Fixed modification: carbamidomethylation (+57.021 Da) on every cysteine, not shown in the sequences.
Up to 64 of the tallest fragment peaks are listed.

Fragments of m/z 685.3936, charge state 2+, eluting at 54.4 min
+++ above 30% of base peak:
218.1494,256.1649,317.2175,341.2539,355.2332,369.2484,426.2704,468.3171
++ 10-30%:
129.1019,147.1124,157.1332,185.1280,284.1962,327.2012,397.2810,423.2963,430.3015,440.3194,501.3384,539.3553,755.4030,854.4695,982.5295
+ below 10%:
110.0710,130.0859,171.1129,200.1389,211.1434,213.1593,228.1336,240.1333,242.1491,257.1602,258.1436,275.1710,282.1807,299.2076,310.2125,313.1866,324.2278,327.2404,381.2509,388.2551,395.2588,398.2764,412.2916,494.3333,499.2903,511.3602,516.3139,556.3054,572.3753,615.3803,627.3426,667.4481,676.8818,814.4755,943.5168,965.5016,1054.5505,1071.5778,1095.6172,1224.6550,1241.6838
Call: KGIQEAQVQLQK - strong
PTMs: none
Formula: C59H104N18O19
Protein's organism: Mus musculus
Neutral mass: 1368.773 Da
Peak assignments:
- 129.1019: y1-H2O
- 147.1124: y1
- 755.4030: b7
- 982.5295: b9
- 854.4695: b8
- 258.1436: y2-NH3
- 130.0859: y1-NH3
- 1095.6172: b10
- 299.2076: b3
- 388.2551: y3
- 257.1602: y2-H2O
- 275.1710: y2
- 943.5168: y8
- 1241.6838: y11
- 814.4755: y7
- 676.8818: precursor-NH3++
- 516.3139: y4
- 1071.5778: y9
- 627.3426: b6
- 615.3803: y5
- 1054.5505: y9-NH3
- 556.3054: b5
- 965.5016: b9-NH3
- 1224.6550: y11-NH3
- 499.2903: y4-NH3
- 282.1807: b3-NH3

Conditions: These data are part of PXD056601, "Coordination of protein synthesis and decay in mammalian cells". Species of origin: Mus musculus. FASP digestion (TCEP reduction, iodoacetamide alkylation, trypsin/LysC), C18 StageTip desalting; nanoLC on 50 cm C18 column, 150 min gradient, Orbitrap Exploris 480, data-dependent HCD acquisition, label-free quantification. Enzyme: trypsin. Spectra from Orbitrap Exploris 480, fragmentation method HCD.